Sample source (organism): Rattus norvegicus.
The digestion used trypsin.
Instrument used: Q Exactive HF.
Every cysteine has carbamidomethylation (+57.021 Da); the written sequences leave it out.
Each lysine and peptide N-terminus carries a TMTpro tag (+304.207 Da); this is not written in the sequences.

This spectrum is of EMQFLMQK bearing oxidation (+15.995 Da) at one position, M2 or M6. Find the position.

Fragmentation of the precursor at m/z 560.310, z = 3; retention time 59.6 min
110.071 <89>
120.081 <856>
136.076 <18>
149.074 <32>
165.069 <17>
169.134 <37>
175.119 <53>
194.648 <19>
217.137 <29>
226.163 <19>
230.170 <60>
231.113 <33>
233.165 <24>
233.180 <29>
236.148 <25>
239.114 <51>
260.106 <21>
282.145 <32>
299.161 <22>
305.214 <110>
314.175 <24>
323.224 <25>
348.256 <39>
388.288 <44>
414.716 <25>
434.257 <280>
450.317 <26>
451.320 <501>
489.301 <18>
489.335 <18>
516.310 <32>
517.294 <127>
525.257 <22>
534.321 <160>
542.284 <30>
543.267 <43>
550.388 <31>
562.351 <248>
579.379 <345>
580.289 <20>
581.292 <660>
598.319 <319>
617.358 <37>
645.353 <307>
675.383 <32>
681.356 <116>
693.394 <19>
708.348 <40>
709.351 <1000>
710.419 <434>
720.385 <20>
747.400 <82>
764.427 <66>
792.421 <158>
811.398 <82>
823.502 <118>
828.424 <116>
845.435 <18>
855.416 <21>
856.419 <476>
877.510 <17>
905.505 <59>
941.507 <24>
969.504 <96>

The site is M2: EM[+15.9949]QFLMQK. Agreement with b2 at 581.292, b3 at 709.351 and b4 at 856.419 is found for M2 but not for M6.

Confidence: 99%
Peak assignments:
ion	m/z
y1	451.320
y1++	226.163
y2	579.379
y3	710.419
y4	823.502
b1	434.257
b2	581.292
b3	709.351
b4	856.419
b5	969.504
y2-NH3	562.351
y3-NH3	693.394
b2-CH4SO	517.294
b3-CH4SO	645.353
b4-CH4SO	792.421
b5-CH4SO	905.505
a3	681.356
a4	828.424
a5	941.507
internal MQ	260.106
imm. F	120.081
cleaved tag	305.214